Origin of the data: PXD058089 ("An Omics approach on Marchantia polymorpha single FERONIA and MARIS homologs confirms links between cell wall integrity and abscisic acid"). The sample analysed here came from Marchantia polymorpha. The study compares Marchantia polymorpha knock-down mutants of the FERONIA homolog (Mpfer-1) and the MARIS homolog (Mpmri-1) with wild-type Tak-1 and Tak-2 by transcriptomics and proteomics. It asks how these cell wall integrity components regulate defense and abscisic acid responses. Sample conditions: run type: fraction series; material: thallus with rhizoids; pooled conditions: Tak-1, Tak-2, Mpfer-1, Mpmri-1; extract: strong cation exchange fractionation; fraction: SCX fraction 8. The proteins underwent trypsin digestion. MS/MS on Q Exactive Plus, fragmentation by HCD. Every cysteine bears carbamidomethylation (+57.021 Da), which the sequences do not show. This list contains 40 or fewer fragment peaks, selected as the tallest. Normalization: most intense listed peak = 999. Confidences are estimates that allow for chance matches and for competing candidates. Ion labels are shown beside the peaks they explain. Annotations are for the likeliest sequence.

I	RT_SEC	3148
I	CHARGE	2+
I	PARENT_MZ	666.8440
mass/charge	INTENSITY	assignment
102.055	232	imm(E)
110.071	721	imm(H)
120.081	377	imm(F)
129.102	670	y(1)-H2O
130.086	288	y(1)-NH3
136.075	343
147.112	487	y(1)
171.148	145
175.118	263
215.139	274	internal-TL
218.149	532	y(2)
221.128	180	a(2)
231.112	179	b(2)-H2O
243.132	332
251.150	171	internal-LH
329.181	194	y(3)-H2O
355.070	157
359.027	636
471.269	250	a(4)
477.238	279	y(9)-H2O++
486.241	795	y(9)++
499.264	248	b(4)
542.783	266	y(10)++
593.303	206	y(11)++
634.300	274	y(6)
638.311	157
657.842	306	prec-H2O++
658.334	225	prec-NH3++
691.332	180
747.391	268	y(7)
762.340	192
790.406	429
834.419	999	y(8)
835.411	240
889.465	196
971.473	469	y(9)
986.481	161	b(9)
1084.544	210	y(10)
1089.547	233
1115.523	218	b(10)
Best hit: FTLHSISAEEAK [99%]
Modifications: none
Calculated monoisotopic mass: 1331.6721 Da
Precursor error: +1.0 ppm
Matched intensity: 73%
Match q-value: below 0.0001
Neutral mass: 1331.673 Da